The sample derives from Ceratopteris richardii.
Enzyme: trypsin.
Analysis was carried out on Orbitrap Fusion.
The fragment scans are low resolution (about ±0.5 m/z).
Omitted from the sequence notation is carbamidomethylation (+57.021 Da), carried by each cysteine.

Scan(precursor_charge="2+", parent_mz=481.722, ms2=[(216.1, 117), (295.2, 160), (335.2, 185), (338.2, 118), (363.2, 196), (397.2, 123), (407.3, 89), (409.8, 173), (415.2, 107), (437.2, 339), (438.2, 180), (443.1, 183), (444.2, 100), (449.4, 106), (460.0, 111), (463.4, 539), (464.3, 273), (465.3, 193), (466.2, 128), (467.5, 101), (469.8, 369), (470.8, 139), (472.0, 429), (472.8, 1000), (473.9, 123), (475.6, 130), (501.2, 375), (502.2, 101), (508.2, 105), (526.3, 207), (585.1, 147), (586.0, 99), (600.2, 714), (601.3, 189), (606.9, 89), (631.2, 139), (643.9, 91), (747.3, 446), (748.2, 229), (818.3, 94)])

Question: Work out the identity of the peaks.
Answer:
- 437.2: y3 +FDR
- 600.2: y4 +Y
- 747.3: y5 +F
- 818.3: y6 +A
- 409.8: y6^2
- 216.1: b3 +SGA
- 363.2: b4 +F
- 526.3: b5 +Y
- 508.2: b5-H2O
- 335.2: a4
- 472.8: precursor-H2O^2
- 601.3: y4 M+1
- 748.2: y5 M+1

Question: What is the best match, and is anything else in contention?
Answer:
1. SGAFYFDR, almost certain, 99%

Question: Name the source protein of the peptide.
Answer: Dehydrogenase/reductase SDR family member 12 (KP509_08G069900, A0A8T2UB14), residues 302 to 309.

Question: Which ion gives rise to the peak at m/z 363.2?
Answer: m/z 363.2 is due to b4, that is, the first 4 residues (SGAF), charge 1+.